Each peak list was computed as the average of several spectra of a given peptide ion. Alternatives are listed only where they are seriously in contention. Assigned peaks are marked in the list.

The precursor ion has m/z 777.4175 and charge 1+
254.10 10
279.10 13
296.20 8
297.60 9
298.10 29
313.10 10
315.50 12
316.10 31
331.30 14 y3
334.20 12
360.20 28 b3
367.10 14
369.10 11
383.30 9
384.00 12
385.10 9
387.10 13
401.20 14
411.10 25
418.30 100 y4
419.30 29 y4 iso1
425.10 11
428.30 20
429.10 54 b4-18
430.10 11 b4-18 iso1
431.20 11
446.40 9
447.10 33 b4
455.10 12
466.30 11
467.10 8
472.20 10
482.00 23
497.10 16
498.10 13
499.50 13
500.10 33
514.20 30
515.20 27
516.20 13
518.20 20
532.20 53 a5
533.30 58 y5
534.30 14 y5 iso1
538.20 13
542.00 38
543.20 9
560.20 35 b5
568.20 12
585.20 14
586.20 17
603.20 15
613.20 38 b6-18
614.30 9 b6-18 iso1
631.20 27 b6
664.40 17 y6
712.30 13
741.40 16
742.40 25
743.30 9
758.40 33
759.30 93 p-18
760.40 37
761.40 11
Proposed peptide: LMDSIAK
Certainty: 0.99
Competing matches: none
Mods: none
Monoisotopic mass: 776.4102 Da
Cleavages seen: 6 of 6
From protein: Sec translocon accessory complex subunit YajC (yajC, P0ADZ7)
Stretches of unproven order: none

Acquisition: Species sampled: Escherichia coli. Fragmented by CID. Fragment m/z values are accurate only to about 0.5.